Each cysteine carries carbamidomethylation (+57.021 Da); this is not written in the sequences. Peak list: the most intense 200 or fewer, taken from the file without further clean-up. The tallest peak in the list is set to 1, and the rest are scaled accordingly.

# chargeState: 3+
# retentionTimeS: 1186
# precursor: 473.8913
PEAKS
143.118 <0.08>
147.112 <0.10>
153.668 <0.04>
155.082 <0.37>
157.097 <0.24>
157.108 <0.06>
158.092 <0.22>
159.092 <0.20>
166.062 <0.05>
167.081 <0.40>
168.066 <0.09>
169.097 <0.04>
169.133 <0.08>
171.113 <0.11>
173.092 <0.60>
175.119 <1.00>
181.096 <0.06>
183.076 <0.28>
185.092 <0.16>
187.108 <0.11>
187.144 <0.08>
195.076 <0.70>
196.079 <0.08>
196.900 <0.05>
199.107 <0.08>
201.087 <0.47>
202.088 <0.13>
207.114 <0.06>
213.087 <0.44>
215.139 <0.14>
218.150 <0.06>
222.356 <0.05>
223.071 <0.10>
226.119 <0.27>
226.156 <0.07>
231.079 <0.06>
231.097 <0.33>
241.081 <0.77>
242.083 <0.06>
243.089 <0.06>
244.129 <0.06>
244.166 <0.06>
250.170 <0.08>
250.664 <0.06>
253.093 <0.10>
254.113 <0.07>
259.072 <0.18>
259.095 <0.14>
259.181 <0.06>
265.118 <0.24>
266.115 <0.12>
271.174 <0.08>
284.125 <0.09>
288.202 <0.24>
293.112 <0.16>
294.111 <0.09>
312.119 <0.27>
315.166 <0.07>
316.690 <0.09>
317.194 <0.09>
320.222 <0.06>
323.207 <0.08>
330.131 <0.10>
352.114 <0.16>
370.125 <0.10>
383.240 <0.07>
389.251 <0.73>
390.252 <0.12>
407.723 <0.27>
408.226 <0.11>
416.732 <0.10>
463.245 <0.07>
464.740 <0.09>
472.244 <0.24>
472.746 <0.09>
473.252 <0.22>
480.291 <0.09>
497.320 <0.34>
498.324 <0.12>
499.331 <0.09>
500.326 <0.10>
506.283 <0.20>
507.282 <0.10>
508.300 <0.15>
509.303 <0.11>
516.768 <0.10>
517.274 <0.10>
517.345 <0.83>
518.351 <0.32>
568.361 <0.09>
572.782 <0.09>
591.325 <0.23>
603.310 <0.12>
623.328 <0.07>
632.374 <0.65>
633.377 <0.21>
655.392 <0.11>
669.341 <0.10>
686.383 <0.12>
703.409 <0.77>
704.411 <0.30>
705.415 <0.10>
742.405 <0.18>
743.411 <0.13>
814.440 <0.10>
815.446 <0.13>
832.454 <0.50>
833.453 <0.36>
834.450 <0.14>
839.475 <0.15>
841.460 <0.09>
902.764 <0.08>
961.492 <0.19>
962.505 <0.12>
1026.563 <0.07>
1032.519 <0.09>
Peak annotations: y1 +R 175.119, y2 +L 288.202, y3 +T 389.251, y4 +K 517.345, y4^2+ 259.181, y5 +D 632.374, y5^2+ 316.690, y6 +A 703.409, y7 +E 832.454, y7^2+ 416.732, y8 +E 961.492, y9 +A 1032.519, y9^2+ 516.768, b2 +EE 259.095, y1-H2O 157.108, y1-NH3 158.092, y2-NH3 271.174, y4-NH3 500.326, y4-H2O^2+ 250.170, y4-NH3^2+ 250.664, y6-NH3 686.383, y7-H2O 814.440, y7-H2O^2+ 407.723, y8-H2O^2+ 472.244, y10-NH3^2+ 572.782, b2-H2O 241.081, b3-H2O 370.125, a2 231.097, internal EA-CO 173.092, internal EA-H2O 183.076, internal TL-CO 187.144, internal EA 201.087, internal TL 215.139, internal DK 244.129, internal EEA-H2O 312.119, internal ADK 315.166, internal EEA 330.131, internal EA iso1 202.088, b2-H2O iso1 242.083, y3 iso1 390.252, y7-H2O^2+ iso1 408.226, y8-H2O^2+ iso1 472.746, y9^2+ iso1 517.274, y4 iso1 518.351, y5 iso1 633.377, y6 iso1 704.411, y6 iso2 705.415, y7 iso1 833.453, y7 iso2 834.450
Proposed sequence: EEEAEEADKTLR
Match confidence: 0.99
Molecular formula: C57H94N16O26 | Error: -0.3 ppm | Intensity explained: 57% | Bond coverage: 10 of 11 | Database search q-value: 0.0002 | Species: Madurella mycetomatis | Measured neutral mass: 1418.652 Da

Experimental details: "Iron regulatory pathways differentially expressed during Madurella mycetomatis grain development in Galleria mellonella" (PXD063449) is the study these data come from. The biological source of the sample is Madurella mycetomatis. The sample: strain: MM55; material: mycelia; treatment: iron limitation; time: 7 days; medium: iron-deplete yeast nitrogen base with glucose and glutamine, pH 6.5; extract: SDS lysate, FASP tryptic digest. For digestion, trypsin was used. Acquisition details: instrument Q Exactive, fragmentation HCD.